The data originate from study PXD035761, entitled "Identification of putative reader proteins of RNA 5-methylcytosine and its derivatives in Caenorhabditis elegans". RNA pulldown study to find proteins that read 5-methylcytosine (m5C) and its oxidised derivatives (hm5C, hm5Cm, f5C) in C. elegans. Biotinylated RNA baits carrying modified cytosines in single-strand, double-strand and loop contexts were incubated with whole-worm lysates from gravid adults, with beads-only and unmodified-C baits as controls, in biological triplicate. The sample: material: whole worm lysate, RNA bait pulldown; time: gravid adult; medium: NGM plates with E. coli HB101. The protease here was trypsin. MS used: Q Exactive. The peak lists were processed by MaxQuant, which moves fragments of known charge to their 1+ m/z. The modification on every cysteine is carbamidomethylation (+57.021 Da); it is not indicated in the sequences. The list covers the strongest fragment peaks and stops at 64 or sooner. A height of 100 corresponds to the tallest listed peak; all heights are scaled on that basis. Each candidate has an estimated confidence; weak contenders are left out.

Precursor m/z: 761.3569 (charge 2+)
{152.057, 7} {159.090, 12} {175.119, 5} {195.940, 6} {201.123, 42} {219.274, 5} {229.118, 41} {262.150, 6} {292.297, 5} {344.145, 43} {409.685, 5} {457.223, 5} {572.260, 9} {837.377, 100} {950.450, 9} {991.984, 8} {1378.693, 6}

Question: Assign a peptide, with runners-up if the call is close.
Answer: DLDLDIPESFDSR 99%

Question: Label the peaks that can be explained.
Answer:
y_7	837.377
b_3	344.145
a_2	201.123
b_2	229.118
b_5	572.260
y_8	950.450
y_2	262.150
b_4	457.223
y_1	175.119

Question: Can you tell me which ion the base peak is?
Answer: The ion at m/z 837.377 is y_7, corresponding to the last 7 residues (PESFDSR), charge 1+.